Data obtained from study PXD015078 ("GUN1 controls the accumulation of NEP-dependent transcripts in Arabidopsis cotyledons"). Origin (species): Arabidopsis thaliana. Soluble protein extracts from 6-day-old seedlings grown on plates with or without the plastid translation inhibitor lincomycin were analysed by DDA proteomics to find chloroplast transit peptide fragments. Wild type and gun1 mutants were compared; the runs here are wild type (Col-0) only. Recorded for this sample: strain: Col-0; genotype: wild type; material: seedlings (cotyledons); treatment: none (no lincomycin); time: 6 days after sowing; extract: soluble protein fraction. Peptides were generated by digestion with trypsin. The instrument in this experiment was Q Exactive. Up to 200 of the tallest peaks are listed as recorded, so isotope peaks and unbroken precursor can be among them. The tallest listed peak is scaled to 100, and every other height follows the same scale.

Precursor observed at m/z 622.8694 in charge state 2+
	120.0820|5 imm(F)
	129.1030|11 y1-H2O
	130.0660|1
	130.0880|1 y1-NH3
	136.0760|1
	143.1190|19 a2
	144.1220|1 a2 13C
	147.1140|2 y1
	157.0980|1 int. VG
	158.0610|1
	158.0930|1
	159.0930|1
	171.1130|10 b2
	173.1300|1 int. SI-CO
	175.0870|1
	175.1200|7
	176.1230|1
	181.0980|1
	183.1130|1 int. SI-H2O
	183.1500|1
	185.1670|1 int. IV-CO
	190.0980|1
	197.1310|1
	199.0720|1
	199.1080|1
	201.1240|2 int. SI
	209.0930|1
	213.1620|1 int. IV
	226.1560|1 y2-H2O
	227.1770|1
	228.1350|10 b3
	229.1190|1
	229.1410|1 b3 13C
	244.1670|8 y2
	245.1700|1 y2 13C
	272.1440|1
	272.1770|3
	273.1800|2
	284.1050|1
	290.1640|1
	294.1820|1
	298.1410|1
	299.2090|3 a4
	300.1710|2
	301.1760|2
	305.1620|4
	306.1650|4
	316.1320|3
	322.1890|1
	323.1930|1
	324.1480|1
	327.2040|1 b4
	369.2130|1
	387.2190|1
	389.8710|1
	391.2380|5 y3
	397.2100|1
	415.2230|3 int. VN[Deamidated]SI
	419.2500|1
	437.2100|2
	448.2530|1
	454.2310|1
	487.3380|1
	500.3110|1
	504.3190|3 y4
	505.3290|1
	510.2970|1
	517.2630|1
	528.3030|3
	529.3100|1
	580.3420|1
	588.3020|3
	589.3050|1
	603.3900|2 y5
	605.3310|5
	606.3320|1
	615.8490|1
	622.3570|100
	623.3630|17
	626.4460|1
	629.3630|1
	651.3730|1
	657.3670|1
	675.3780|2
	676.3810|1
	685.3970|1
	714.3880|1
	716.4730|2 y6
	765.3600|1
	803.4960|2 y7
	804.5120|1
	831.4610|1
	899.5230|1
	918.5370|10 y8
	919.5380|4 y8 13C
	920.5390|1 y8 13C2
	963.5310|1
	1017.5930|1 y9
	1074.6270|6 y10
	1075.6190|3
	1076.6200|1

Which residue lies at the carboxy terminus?
Lysine, i.e. K.

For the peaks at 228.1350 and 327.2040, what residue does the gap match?
Taking the difference yields 99.0690, in agreement with valine (V), residue mass 99.0684.

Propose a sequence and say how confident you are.
AVGVN[Deamidated]SIVLFPK
How sure: secure

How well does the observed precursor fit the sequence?
Compared with the calculated m/z (622.8661), the error amounts to +5.3 ppm.